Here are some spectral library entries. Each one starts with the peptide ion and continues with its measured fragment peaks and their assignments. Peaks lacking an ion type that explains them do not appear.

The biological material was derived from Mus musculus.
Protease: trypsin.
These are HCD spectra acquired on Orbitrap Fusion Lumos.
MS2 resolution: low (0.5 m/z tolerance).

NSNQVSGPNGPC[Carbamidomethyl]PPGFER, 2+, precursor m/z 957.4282
120.13 | 179 <immonium F>
157.13 | 121 <y1-18>
175.17 | 141 <y1>
202.08 | 173 <b2>
288.11 | 98 <a3>
316.09 | 204 <b3>
427.17 | 259 <b4-17>
444.14 | 393 <b4>
508.21 | 146 <y4>
526.20 | 93 <b5-17>
543.18 | 171 <b5>
605.22 | 229 <y5>
606.29 | 100 <y5 M+1>
686.24 | 222 <y13^2+>
702.32 | 999 <y6>
703.34 | 255 <y6 M+1>
766.34 | 138 <b8-18>
862.36 | 110 <y7>
1016.42 | 232 <y9>
1284.63 | 163 <y12>
1285.51 | 121 <y12 M+1>
1371.64 | 127 <y13>
1372.73 | 97 <y13 M+1>
Conf.: secure, 99%

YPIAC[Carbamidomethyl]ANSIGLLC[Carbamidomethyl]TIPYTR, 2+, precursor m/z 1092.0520
233.14 | 278 <a2>
261.00 | 274 <b2>
346.13 | 88 <a3>
374.09 | 283 <b3>
445.23 | 79 <b4>
519.18 | 211 <y4-17>
536.19 | 999 <y4>
537.12 | 211 <y4 M+1>
605.22 | 70 <b5>
649.18 | 121 <y5>
750.41 | 203 <y6>
893.40 | 111 <y7-17>
910.41 | 238 <y7>
1023.59 | 162 <y8>
1193.32 | 155 <y10>
1578.84 | 70 <y14>
Conf.: secure, 99%

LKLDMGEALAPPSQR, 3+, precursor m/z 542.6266
175.16 | 44 <y1>
292.83 | 696 <y5^2+>
429.83 | 85 <b8^2+>
487.25 | 339 <y4>
488.20 | 81 <y4 M+1>
567.23 | 53 <y5-17>
584.30 | 999 <y5>
585.30 | 291 <y5 M+1>
601.29 | 32 <b5>
655.36 | 223 <y6>
656.34 | 76 <y6 M+1>
768.42 | 36 <y7>
787.37 | 81 <b7>
788.32 | 30 <b7 M+1>
840.39 | 50 <b8-18>
841.45 | 28 <b8-18 M+1>
858.40 | 381 <b8>
859.40 | 179 <b8 M+1>
971.46 | 112 <b9>
972.45 | 62 <b9 M+1>
Conf.: secure, 99%

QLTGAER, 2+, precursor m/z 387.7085
158.09 | 142 <y1-17>
175.13 | 999 <y1>
214.19 | 295 <a2>
225.17 | 150 <b2-17>
242.13 | 272 <b2>
315.20 | 133 <a3>
375.19 | 191 <y3>
378.84 | 408 <prec-18^2+>
400.18 | 229 <b4>
432.19 | 461 <y4>
433.17 | 147 <y4 M+1>
533.28 | 633 <y5>
534.22 | 250 <y5 M+1>
Conf.: probable, 90%

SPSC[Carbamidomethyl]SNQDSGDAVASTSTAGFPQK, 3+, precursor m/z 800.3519
147.16 | 125 <y1>
258.12 | 94 <y2-17>
372.21 | 999 <y3>
373.16 | 192 <y3 M+1>
519.30 | 297 <y4>
576.28 | 280 <y5>
577.25 | 132 <y5 M+1>
603.62 | 376 <b12^2+>
647.32 | 216 <y6>
653.22 | 179 <b13^2+>
688.72 | 156 <b14^2+>
748.39 | 256 <y7>
749.32 | 129 <y7 M+1>
761.27 | 181 <b7>
773.92 | 118 <b16-18^2+>
835.37 | 405 <y8>
836.34 | 189 <y8 M+1>
876.23 | 211 <b8>
936.51 | 188 <y9>
963.35 | 121 <b9>
1023.51 | 122 <y10>
Conf.: secure, 99%